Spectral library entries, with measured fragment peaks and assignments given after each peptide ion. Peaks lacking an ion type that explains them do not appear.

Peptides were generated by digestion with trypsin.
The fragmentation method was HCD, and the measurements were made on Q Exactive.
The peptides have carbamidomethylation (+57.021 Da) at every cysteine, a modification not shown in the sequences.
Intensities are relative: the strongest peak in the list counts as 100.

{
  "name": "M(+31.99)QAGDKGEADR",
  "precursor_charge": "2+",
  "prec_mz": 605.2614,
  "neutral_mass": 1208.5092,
  "ms2": [
  {"peak_mz": 84.08, "relInt": 3, "ion": "imm(K-NH3)"},
  {"peak_mz": 101.11, "relInt": 3, "ion": "imm(K)"},
  {"peak_mz": 136.04, "relInt": 6, "ion": "a(1)+"},
  {"peak_mz": 175.12, "relInt": 51, "ion": "y(1)+"},
  {"peak_mz": 264.10, "relInt": 5, "ion": "a(2)+"},
  {"peak_mz": 275.07, "relInt": 14, "ion": "b(2)-NH3+"},
  {"peak_mz": 290.14, "relInt": 4, "ion": "y(2)+"},
  {"peak_mz": 292.10, "relInt": 100, "ion": "b(2)+"},
  {"peak_mz": 361.18, "relInt": 13, "ion": "y(3)+"},
  {"peak_mz": 363.13, "relInt": 24, "ion": "b(3)+"},
  {"peak_mz": 420.16, "relInt": 3, "ion": "b(4)+"},
  {"peak_mz": 424.20, "relInt": 3, "ion": "y(8)++"},
  {"peak_mz": 459.72, "relInt": 35, "ion": "y(9)++"},
  {"peak_mz": 515.24, "relInt": 6, "ion": "y(10)-NH3++"},
  {"peak_mz": 523.75, "relInt": 5, "ion": "y(10)++"},
  {"peak_mz": 529.23, "relInt": 4, "ion": "y(5)-H2O+"},
  {"peak_mz": 535.18, "relInt": 13, "ion": "b(5)+"},
  {"peak_mz": 547.25, "relInt": 33, "ion": "y(5)+"},
  {"peak_mz": 596.25, "relInt": 20, "ion": "precursor-H2O++"},
  {"peak_mz": 675.34, "relInt": 29, "ion": "y(6)+"},
  {"peak_mz": 790.37, "relInt": 12, "ion": "y(7)+"},
  {"peak_mz": 847.39, "relInt": 50, "ion": "y(8)+"},
  {"peak_mz": 849.34, "relInt": 5, "ion": "b(8)+"},
  {"peak_mz": 918.43, "relInt": 52, "ion": "y(9)+"},
  {"peak_mz": 1035.40, "relInt": 19, "ion": "b(10)+"}
]
}
Confidence: 0.90

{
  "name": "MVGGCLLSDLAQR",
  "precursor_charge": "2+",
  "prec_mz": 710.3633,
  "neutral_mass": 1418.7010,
  "ms2": [
  {"peak_mz": 101.07, "relInt": 24, "ion": "imm(Q)"},
  {"peak_mz": 104.05, "relInt": 25, "ion": "imm(M)"},
  {"peak_mz": 175.12, "relInt": 67, "ion": "y(1)+"},
  {"peak_mz": 203.12, "relInt": 100, "ion": "a(2)+"},
  {"peak_mz": 231.12, "relInt": 31, "ion": "b(2)+"},
  {"peak_mz": 275.08, "relInt": 19, "ion": "internal-GGC"},
  {"peak_mz": 487.30, "relInt": 19, "ion": "y(4)+"},
  {"peak_mz": 602.33, "relInt": 15, "ion": "y(5)+"},
  {"peak_mz": 689.36, "relInt": 75, "ion": "y(6)+"},
  {"peak_mz": 802.44, "relInt": 56, "ion": "y(7)+"},
  {"peak_mz": 915.53, "relInt": 31, "ion": "y(8)+"},
  {"peak_mz": 1189.60, "relInt": 81, "ion": "y(11)+"}
]
}
Confidence: 0.90